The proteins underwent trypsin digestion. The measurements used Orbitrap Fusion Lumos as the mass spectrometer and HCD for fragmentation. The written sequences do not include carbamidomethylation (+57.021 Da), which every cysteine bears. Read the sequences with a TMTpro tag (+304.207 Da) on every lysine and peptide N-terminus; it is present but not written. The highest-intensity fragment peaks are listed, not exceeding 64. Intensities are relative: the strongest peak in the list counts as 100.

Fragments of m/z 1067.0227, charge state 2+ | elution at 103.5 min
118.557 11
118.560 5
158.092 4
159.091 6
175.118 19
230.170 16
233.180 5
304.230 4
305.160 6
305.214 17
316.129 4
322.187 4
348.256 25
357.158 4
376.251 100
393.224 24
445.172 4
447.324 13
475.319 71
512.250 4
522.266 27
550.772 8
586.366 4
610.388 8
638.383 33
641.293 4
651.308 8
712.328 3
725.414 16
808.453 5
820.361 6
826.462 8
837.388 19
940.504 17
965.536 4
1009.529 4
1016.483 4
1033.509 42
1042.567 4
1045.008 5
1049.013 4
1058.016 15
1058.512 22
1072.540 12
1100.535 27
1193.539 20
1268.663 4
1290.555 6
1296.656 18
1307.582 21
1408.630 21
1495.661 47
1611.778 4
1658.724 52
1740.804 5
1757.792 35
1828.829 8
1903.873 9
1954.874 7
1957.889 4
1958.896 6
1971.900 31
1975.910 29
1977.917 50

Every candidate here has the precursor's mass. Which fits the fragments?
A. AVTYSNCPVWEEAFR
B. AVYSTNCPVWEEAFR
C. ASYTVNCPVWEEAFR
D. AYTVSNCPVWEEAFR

B, namely AVYSTNCPVWEEAFR. How many b and y ions does each candidate match? 20 for A, 22 for B, 18 for C and 18 for D.

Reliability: secure
Peak annotations:
* 376.25 = b1
* 475.32 = b2
* 1658.72 = y13
* 1495.66 = y12
* 1033.51 = y8
* 1757.79 = y14
* 638.38 = b3
* 1100.54 = b7
* 522.27 = y4
* 348.26 = a1
* 393.22 = y3
* 1058.51 = prec-NH3^2+
* 1307.58 = y10
* 1408.63 = y11
* 1193.54 = y9
* 837.39 = y6
* 175.12 = y1
* 1296.66 = b9
* 305.21 = whole tag
* 940.50 = b6
* 725.41 = b4
* 1058.02 = prec-H2O^2+
* 447.32 = a2
* 1072.54 = a7
* 651.31 = y5
* 826.46 = b5
* 610.39 = a3
* 1290.56 = y10-NH3
* 305.16 = y2-NH3
* 159.09 = Imm-W
* 820.36 = y6-NH3
* 808.45 = b5-H2O
* 357.16 = int CPV
* 512.25 = int PVWE
* 322.19 = y2
* 316.13 = int WE
* 641.29 = int PVWEE
* 445.17 = int WEE
* 1611.78 = b11
* 1268.66 = a9
* 158.09 = y1-NH3
* 1016.48 = y8-NH3
* 712.33 = int PVWEEA